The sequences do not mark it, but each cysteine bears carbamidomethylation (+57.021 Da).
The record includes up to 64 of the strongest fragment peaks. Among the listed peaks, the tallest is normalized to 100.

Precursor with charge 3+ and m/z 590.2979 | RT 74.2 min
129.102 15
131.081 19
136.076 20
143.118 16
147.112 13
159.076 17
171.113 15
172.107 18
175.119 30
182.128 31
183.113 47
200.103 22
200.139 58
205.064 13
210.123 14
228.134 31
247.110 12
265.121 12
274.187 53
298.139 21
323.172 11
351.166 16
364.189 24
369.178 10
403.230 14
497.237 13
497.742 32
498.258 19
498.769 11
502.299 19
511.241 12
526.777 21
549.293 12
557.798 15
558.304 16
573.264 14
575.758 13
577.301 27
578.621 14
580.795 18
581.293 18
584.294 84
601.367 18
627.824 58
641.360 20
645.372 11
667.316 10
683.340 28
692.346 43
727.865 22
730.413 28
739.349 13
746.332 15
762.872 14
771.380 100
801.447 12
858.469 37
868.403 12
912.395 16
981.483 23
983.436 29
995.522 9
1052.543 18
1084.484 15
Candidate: QVSAETTGHQEVVEVR
ID confidence: near certain, 99%
Lower-ranked matches: none close
Modified residues: none | Matched intensity: 58% | Precursor neutral mass: 1767.872 Da | Stretches of unproven order: Q1-V2
Annotated peaks:
129.102 15 unknown
131.081 19 internal-SA-CO
136.076 20 unknown
143.118 16 unknown
147.112 13 unknown
159.076 17 internal-SA
171.113 15 unknown
172.107 18 unknown
175.119 30 y1+
182.128 31 unknown
183.113 47 unknown
200.103 22 unknown
200.139 58 a2+
205.064 13 unknown
210.123 14 b2-H2O+
228.134 31 b2+
247.110 12 unknown
265.121 12 unknown
274.187 53 y2+
298.139 21 b3-NH3+
323.172 11 unknown
351.166 16 unknown
364.189 24 unknown
369.178 10 b4-NH3+
403.230 14 y3+
497.237 13 b5-H2O+
497.742 32 unknown
498.258 19 unknown
498.769 11 unknown
502.299 19 y4+
511.241 12 b10-H2O++
526.777 21 y9++
549.293 12 unknown
557.798 15 unknown
558.304 16 unknown
573.264 14 unknown
575.758 13 b11-H2O++
577.301 27 y10++
578.621 14 unknown
580.795 18 unknown
581.293 18 unknown
584.294 84 precursor-H2O+++
601.367 18 y5+
627.824 58 y11++
641.360 20 unknown
645.372 11 unknown
667.316 10 unknown
683.340 28 y12-H2O++
692.346 43 y12++
727.865 22 y13++
730.413 28 y6+
739.349 13 b14-H2O++
746.332 15 unknown
762.872 14 y14-NH3++
771.380 100 y14++
801.447 12 unknown
858.469 37 y7+
868.403 12 unknown
912.395 16 unknown
981.483 23 unknown
983.436 29 unknown
995.522 9 y8+
1052.543 18 y9+
1084.484 15 unknown

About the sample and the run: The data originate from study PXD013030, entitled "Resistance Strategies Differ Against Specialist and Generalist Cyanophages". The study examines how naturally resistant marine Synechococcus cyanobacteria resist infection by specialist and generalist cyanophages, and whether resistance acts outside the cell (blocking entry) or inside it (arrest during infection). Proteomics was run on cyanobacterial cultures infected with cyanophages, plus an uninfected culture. Experimental condition: organism: Synechococcus; treatment: cyanophage infection. The protein sample was treated with trypsin for digestion. Recorded with HCD fragmentation (instrument: Q Exactive).